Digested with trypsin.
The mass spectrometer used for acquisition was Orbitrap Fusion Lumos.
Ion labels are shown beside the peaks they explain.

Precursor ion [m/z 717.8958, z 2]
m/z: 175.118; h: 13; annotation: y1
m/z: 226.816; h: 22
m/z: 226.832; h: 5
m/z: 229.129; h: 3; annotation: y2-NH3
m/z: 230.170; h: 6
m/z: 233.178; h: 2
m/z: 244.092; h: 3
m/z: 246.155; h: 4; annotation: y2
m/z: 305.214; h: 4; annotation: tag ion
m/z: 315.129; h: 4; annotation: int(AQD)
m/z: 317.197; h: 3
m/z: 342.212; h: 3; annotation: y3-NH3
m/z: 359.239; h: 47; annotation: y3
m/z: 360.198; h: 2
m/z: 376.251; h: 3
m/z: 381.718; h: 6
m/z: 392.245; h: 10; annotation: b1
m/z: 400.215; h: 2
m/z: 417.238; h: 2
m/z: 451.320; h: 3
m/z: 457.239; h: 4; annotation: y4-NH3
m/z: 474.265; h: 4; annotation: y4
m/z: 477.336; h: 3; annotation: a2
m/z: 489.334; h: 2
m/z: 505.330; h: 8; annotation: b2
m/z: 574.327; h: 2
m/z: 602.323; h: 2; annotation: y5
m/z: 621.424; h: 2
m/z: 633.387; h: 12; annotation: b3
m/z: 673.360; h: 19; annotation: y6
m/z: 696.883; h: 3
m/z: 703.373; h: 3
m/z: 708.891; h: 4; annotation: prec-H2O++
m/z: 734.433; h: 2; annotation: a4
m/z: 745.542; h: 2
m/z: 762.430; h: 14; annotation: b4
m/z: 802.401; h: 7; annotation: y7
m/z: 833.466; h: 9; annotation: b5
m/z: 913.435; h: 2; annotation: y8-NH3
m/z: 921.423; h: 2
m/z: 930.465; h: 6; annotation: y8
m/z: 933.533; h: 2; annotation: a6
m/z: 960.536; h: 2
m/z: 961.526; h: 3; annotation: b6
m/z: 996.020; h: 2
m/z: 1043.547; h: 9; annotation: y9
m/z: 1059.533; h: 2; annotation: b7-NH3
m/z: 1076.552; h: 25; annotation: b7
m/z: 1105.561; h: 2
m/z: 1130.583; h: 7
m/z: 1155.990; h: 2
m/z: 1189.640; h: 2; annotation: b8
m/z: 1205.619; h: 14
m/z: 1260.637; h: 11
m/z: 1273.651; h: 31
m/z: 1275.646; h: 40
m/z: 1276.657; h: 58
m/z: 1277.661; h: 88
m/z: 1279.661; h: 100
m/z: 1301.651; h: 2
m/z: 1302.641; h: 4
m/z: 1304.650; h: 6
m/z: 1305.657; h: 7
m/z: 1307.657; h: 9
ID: [TMTpro]-SLQEAQDIAR 0.99
Modifications: a TMTpro tag on the N-terminus; Elemental formula: C54[13C]7H104N16[15N]2O21; Precursor mass error: -2.0 ppm; Backbone bonds with an ion: 9 of 9; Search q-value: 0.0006; Observed mass: 1433.777 Da; Cleavage: one end was not made by the enzyme; Order not fixed by the main ion series: none